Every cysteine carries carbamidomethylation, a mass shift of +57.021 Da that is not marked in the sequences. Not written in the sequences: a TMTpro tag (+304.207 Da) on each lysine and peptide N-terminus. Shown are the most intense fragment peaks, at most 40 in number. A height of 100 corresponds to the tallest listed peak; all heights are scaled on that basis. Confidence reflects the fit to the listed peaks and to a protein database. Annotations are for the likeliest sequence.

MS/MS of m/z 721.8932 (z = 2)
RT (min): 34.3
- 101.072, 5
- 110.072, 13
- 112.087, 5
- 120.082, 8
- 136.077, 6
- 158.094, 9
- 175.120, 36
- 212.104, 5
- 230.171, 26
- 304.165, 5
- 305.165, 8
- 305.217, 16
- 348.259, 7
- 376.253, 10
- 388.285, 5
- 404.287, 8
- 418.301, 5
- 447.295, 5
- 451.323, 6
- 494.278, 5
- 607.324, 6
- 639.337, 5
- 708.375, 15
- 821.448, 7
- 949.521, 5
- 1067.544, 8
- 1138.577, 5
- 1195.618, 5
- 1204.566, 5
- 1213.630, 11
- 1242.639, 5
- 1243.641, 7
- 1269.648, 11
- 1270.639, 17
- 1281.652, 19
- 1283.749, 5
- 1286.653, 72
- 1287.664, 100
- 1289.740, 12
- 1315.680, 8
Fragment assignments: {"175.12": "y1 +R", "494.28": "y4 +TAF", "1067.54": "y9", "376.25": "b1 +A", "447.30": "b2 +A", "607.32": "b3 +C", "708.38": "b4 +T", "821.45": "b5 +I", "949.52": "b6 +Q", "158.09": "y1-NH3", "305.17": "y2-NH3", "348.26": "a1", "101.07": "Q immonium", "112.09": "R-NH3 immonium", "120.08": "F immonium", "305.22": "tag ion"}
Best match: AACTIQTAFR (0.99)
Mods: only the fixed ones
Matched intensity: 30%
Source protein: IQ motif and SEC7 domain-containing protein 3 (Iqsec3, Q3TES0)
Location: 315-324
Residues the ladder does not order: T7-F9

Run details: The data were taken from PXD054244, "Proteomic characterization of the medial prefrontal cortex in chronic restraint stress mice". organism=Mus musculus. Sample details: material: medial prefrontal cortex. Proteins were digested with trypsin. Acquisition instrument: Orbitrap Fusion Lumos.